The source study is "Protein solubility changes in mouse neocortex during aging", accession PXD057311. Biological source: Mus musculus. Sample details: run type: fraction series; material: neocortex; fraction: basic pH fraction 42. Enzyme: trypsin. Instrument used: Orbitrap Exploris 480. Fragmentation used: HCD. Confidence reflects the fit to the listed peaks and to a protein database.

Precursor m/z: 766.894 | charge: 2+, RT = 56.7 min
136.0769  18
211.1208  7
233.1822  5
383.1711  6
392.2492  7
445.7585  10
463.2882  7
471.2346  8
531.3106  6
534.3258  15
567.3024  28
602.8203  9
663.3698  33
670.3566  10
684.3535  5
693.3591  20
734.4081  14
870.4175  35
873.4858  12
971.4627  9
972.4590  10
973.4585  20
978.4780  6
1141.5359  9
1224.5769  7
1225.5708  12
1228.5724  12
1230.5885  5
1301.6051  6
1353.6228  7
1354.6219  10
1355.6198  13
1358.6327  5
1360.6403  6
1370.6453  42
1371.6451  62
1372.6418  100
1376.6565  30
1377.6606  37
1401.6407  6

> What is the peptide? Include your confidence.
{"(tmtpro)-SAAEARQDAYF": "99%"}

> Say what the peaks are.
imm(Y) = 136.08, b1 = 392.25, b6++ = 445.76, b2 = 463.29, internal ARQD = 471.23, b3 = 534.33, b8++ = 567.30, b9++ = 602.82, b4 = 663.37, b10++ = 684.35, b5 = 734.41, y7 = 870.42, b6-NH3 = 873.49, y10 = 1141.54

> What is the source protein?
TBC1 domain family member 10B (Tbc1d10b, Q8BHL3), residues 788 to 798.

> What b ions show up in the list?
b1, b2, b3, b4, b5, b6, b8, b9 and b10.